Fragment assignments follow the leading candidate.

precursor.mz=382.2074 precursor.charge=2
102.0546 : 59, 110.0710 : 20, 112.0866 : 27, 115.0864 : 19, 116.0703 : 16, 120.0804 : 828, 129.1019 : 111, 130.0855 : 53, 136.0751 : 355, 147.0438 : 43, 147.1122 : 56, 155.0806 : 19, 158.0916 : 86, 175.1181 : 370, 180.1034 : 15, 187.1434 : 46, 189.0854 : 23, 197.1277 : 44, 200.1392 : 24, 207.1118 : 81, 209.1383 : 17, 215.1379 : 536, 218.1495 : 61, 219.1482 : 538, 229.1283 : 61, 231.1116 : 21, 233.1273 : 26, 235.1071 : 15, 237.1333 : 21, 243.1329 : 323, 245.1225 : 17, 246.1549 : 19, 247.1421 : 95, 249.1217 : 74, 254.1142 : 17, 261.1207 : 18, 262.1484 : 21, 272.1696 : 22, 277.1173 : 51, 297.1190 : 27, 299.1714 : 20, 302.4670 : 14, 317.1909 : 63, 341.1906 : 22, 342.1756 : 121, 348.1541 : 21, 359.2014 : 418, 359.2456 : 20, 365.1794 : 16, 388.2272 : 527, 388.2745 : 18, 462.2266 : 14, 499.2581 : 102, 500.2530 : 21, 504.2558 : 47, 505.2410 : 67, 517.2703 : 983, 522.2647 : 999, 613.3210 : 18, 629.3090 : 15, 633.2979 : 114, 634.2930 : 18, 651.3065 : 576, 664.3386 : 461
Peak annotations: 102.0546 immonium E, 112.0866 immonium R-NH3, 120.0804 immonium F, 158.0916 y1-NH3, 175.1181 y1, 219.1482 a2, 229.1283 y2-NH3, 246.1549 y2, 247.1421 b2, 249.1217 internal-FE-CO, 277.1173 internal-FE, 317.1909 y3, 348.1541 internal-FEA, 388.2272 y4, 499.2581 y5-H2O, 500.2530 b5-H2O, 517.2703 y5, 664.3386 y6
Possible sequences: {"VFEAAAR": "99%"}
Calculated monoisotopic mass: 762.4024 Da
Mass error: -2.9 ppm
Share of listed intensity explained: 49%
Cleavages seen: 6 of 6
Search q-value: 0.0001
Organism: Vibrio cholerae
Neutral mass: 762.400 Da
Residues whose order the peaks leave open: none

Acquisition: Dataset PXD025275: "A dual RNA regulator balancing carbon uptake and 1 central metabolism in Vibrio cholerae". Organism(s): Vibrio cholerae O1 biovar El Tor str. N16961. Sample conditions: material: cell lysate immunoprecipitate; genotype: wild type with SPA-tagged vcdP over-expression plasmid; treatment: anti-FLAG pull-down; medium: LB; time: mid-log phase. Protein cleavage by trypsin. Setup: Q Exactive Plus, HCD.